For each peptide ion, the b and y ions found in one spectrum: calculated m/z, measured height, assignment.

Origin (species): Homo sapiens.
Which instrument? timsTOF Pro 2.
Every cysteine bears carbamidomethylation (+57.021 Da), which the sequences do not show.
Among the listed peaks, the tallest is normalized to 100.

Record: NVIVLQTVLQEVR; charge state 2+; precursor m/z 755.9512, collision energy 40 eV
mz 327.203; ab 100.0; assignment b(3)
mz 743.441; ab 95.4; assignment y(6)
mz 1085.631; ab 95.4; assignment y(9)
mz 844.489; ab 70.9; assignment y(7)
mz 972.547; ab 66.3; assignment y(8)
mz 1184.700; ab 65.1; assignment y(10)
mz 531.289; ab 63.2; assignment y(4)
mz 768.461; ab 60.2; assignment b(7)
mz 214.119; ab 59.8; assignment b(2)
mz 644.373; ab 43.7; assignment y(5)
mz 1297.784; ab 38.7; assignment y(11)
mz 426.271; ab 38.3; assignment b(4)
mz 980.614; ab 29.9; assignment b(9)
mz 539.355; ab 29.5; assignment b(5)
mz 667.414; ab 28.3; assignment b(6)
mz 403.230; ab 15.3; assignment y(3)
mz 867.530; ab 10.7; assignment b(8)

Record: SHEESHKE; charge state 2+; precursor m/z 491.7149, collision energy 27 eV
mz 225.098; ab 100.0; assignment b(2)
mz 707.274; ab 72.3; assignment b(6)
mz 758.332; ab 48.2; assignment y(6)
mz 483.183; ab 44.6; assignment b(4)
mz 629.289; ab 24.1; assignment y(5)

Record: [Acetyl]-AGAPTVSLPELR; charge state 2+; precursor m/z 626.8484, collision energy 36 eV
mz 714.414; ab 100.0; assignment y(6)
mz 514.298; ab 96.0; assignment y(4)
mz 813.483; ab 84.9; assignment y(7)
mz 440.214; ab 81.6; assignment b(5)
mz 288.203; ab 79.0; assignment y(2)
mz 627.382; ab 75.6; assignment y(5)
mz 1011.583; ab 73.0; assignment y(9)
mz 242.114; ab 67.8; assignment b(3)
mz 914.531; ab 21.7; assignment y(8)

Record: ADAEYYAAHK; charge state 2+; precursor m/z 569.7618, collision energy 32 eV
mz 752.373; ab 100.0; assignment y(6)
mz 589.309; ab 73.5; assignment y(5)
mz 881.415; ab 69.1; assignment y(7)
mz 355.209; ab 65.4; assignment y(3)
mz 284.172; ab 48.5; assignment y(2)
mz 1067.479; ab 39.7; assignment y(9)
mz 387.151; ab 39.0; assignment b(4)
mz 426.246; ab 37.6; assignment y(4)
mz 550.214; ab 37.3; assignment b(5)
mz 258.108; ab 35.6; assignment b(3)
mz 784.315; ab 17.3; assignment b(7)
mz 952.452; ab 14.9; assignment y(8)

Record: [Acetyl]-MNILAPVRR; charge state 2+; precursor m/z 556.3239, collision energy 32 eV
mz 401.185; ab 100.0; assignment b(3)
mz 527.341; ab 70.2; assignment y(4)
mz 824.547; ab 55.8; assignment y(7)
mz 514.269; ab 53.1; assignment b(4)
mz 288.101; ab 46.9; assignment b(2)
mz 711.462; ab 43.4; assignment y(6)
mz 598.378; ab 35.7; assignment y(5)
mz 937.529; ab 21.7; assignment b(8)